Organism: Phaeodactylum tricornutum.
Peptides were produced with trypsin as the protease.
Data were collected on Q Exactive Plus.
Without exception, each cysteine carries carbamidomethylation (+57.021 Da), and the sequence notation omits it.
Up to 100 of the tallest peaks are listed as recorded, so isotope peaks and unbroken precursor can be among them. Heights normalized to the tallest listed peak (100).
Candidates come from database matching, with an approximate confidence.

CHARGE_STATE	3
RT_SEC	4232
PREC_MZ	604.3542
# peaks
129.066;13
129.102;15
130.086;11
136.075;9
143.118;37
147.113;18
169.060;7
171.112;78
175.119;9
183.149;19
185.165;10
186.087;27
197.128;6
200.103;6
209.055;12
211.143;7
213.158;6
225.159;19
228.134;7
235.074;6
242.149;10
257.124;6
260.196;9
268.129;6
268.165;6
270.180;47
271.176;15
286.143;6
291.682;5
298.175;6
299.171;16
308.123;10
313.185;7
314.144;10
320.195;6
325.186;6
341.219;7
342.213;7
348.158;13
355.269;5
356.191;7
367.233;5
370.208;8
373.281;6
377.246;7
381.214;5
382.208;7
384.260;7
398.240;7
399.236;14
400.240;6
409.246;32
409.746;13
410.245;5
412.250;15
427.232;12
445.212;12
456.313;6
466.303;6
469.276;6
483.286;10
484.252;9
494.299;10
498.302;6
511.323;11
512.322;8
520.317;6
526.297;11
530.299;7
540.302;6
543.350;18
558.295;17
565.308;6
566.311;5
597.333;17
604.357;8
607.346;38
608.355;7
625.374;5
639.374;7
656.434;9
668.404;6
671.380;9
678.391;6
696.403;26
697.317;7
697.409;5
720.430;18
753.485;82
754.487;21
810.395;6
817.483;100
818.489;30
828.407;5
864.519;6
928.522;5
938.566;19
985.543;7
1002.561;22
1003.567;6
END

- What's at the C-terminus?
  K, lysine.

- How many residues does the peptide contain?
  The peptide has 19 residues.

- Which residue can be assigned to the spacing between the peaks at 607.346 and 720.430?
  The gap equals 113.084 and corresponds to leucine or isoleucine (L/I), which has a residue mass of 113.084.

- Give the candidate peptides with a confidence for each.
  VAVLGAAGGIGQPLSM[+15.9949]LLK
Reliability: 99%

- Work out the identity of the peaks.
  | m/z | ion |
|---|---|
| 129.102 | y1-H2O+ |
| 130.086 | y1-NH3+ |
| 143.118 | a2+ |
| 147.113 | y1+ |
| 171.112 | b2+ |
| 186.087 | internal-AGG |
| 200.103 | internal-GAA |
| 228.134 | internal-GGI |
| 242.149 | internal-LGA |
| 257.124 | internal-GAAG |
| 260.196 | y2+ |
| 270.180 | b3+ |
| 298.175 | internal-PLS |
| 299.171 | internal-IGQ |
| 313.185 | internal-LGAA |
| 341.219 | internal-AVLG |
| 348.158 | internal-LSM[+15.9949] |
| 355.269 | y3-H2O+ |
| 356.191 | internal-GIGQ |
| 373.281 | y3+ |
| 377.246 | y7-CH4SO++ |
| 409.246 | y7++ |
| 409.746 | y7++ M+1 |
| 410.245 | y7++ M+2 |
| 445.212 | internal-PLSM[+15.9949] |
| 511.323 | b6+ |
| 512.322 | b6+ M+1 |
| 520.317 | y4+ |
| 543.350 | y5-CH4SO+ |
| 558.295 | internal-PLSM[+15.9949]L |
| 607.346 | y5+ |
| 608.355 | y5+ M+1 |
| 639.374 | b8+ |
| 656.434 | y6-CH4SO+ |
| 668.404 | a9+ |
| 671.380 | internal-PLSM[+15.9949]LL |
| 678.391 | b9-H2O+ |
| 696.403 | b9+ |
| 697.409 | b9+ M+1 |
| 720.430 | y6+ |
| 753.485 | y7-CH4SO+ |
| 754.487 | y7-CH4SO+ M+1 |
| 817.483 | y7+ |
| 818.489 | y7+ M+1 |
| 928.522 | y8-NH3+ |
| 938.566 | y9-CH4SO+ |
| 985.543 | y9-NH3+ |
| 1002.561 | y9+ |
| 1003.567 | y9+ M+1 |

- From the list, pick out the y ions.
  y1, y2, y3, y4, y5, y6, y7 and y9.

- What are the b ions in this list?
  b2, b3, b6, b8 and b9.

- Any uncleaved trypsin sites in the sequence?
  No missed sites.